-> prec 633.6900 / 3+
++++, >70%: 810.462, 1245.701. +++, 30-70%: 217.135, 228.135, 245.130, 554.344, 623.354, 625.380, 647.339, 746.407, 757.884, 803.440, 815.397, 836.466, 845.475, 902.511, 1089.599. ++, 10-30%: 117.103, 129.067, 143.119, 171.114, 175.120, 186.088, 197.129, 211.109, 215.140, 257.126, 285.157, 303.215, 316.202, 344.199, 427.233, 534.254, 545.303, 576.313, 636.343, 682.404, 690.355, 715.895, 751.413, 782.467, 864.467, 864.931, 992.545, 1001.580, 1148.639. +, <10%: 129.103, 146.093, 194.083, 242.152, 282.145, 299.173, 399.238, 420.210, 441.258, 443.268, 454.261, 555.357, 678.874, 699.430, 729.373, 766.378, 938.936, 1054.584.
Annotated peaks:
* 420.21 = y4
* 534.25 = y5 +N
* 647.34 = y6 +L
* 746.41 = y7 +V
* 845.48 = y8 +V
* 992.55 = y9 +F
* 1089.60 = y10 +P
* 545.30 = y10++
* 441.26 = b4
* 554.34 = b5 +I
* 625.38 = b6 +A
* 682.40 = b7 +G
* 810.46 = b8 +Q
* 454.26 = b9++ +P
* 1054.58 = b10 +F
* 129.10 = y1-H2O
* 729.37 = y7-NH3
* 782.47 = a8
* 242.15 = int. GIA
* 257.13 = int. AGQ
* 285.16 = int. VQG
* 299.17 = int. QGI
* 344.20 = int. PFV
* 443.27 = int. PFVV
Rank 1: RVQGIAGQPFVVLNSGEK
Conf.: confident
PTMs: none | Elemental formula: C84H139N25O25 | Calculated monoisotopic mass: 1898.0374 Da | Precursor mass error: +5.7 ppm | Order not fixed by the main ion series: R1-G4, S15-K18

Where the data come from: Source species: Homo sapiens. Ion dissociation was performed by HCD.